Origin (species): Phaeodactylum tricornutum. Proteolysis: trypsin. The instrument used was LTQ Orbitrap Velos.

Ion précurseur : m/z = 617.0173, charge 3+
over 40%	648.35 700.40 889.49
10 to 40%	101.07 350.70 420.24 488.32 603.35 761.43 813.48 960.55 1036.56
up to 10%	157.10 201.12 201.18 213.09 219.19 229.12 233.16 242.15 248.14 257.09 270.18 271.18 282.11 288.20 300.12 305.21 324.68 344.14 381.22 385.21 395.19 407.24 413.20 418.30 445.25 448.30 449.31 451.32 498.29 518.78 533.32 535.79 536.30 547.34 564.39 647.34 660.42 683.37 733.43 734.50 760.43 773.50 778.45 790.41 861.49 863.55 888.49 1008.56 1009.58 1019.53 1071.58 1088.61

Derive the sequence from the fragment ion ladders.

In neutral form, the 3+ precursor at m/z 617.0173 has a mass of 1848.030 Da.

Beginning at water plus a proton (19.018), read the y ions from the C-terminus:
y2 288.20: +269.18 = maybe L/I + R; order not shown
y4 488.32: +200.12 = maybe L/I + S, or T + V; order not shown
y5 603.35: +115.03 = D
y6 700.40: +97.05 = P
y7 813.48: +113.08 = L/I
y8 960.55: +147.07 = F
y9 1088.61: +128.06 = Q
Going from the last y ion to the whole peptide (MH+): 760.43 = residues not identified by this step

We read the b series from the N-terminus, starting from a proton (1.007):
b1 420.24: +419.23 = D with the terminal +304.21
b2 533.32: +113.08 = L/I
b3 648.35: +115.03 = D
b4 761.43: +113.08 = L/I
b5 889.49: +128.06 = Q
b6 1036.56: +147.07 = F

Together the steps give [iTRAQ8plex]-DLDLQFLPD[gap 200.12][gap 269.18], with each open stretch written as its mass. L = Leu or Ile.

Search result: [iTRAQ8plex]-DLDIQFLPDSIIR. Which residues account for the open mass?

The gap of 200.12 is SI, calculated 200.116.
The gap of 269.18 is IR, calculated 269.185.
Total: 1848.030 Da calculated, 1848.030 Da from the precursor.

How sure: high, 99%
Peak identities: 101.07 [imm Q], 201.12 [SI internal], 213.09 [PD internal], 229.12 [LD internal], 242.15 [IQ internal], 271.18 [y2-NH3], 282.11 [PDS-H2O internal], 288.20 [y2], 300.12 [PDS internal], 350.70 [y6++], 407.24 [y7++], 413.20 [LPDS internal], 420.24 [b1], 488.32 [y4], 533.32 [b2], 536.30 [y9-NH3++], 603.35 [y5], 648.35 [b3], 683.37 [y6-NH3], 700.40 [y6], 761.43 [b4], 813.48 [y7], 861.49 [a5], 889.49 [b5], 960.55 [y8], 1019.53 [b6-NH3], 1036.56 [b6], 1071.58 [y9-NH3], 1088.61 [y9]